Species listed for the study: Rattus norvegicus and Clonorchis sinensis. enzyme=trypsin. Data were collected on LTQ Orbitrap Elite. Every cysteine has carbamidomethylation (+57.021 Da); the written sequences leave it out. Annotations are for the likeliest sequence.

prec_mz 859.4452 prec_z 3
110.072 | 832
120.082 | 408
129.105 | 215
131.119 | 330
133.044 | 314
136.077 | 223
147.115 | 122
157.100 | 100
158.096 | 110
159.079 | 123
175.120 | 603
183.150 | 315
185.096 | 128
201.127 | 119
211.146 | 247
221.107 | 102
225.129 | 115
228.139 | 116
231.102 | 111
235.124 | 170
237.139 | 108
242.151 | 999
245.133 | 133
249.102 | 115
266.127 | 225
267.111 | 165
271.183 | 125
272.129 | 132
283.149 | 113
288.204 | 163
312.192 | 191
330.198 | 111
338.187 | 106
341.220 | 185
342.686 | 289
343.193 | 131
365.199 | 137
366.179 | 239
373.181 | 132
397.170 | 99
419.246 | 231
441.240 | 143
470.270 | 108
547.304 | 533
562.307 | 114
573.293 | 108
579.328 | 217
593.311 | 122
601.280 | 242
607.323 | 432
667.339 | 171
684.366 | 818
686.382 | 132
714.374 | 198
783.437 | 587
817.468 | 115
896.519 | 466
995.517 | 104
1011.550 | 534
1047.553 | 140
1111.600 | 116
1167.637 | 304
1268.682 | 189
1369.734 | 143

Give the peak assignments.
  175.120 y1 +R
  288.204 y2 +L
  419.246 y3 +M
  547.304 y4 +Q
  684.366 y5 +H
  342.686 y5++
  783.437 y6 +V
  896.519 y7 +I
  1011.550 y8 +D
  1167.637 y10 +GV
  1268.682 y11 +T
  1369.734 y12 +T
  242.151 b2 +LQ
  341.220 b3 +V
  607.323 b5 +EH
  817.468 b7 +PI
  1047.553 b9 +TE
  158.096 y1-NH3
  667.339 y5-NH3
  579.328 a5
  157.100 int GV
  183.150 int PI-CO
  211.146 int PI
  245.133 int ML
  266.127 int HQ
  267.111 int EH
  312.192 int PIT
  365.199 int VHQ
  366.179 int VEH
  397.170 int HQM
  441.240 int PITE
  110.072 H immonium
  133.044 C(cam) immonium

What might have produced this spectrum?
LQVEHPITECTTGVDIVHQMLR
ID confidence: 0.99

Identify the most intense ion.
The peak at m/z 242.151 comes from b2, that is, the first 2 residues (LQ), charge 1+.

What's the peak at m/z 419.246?
mz=419.246; ion=y3; description=the last 3 residues (MLR), charge 1+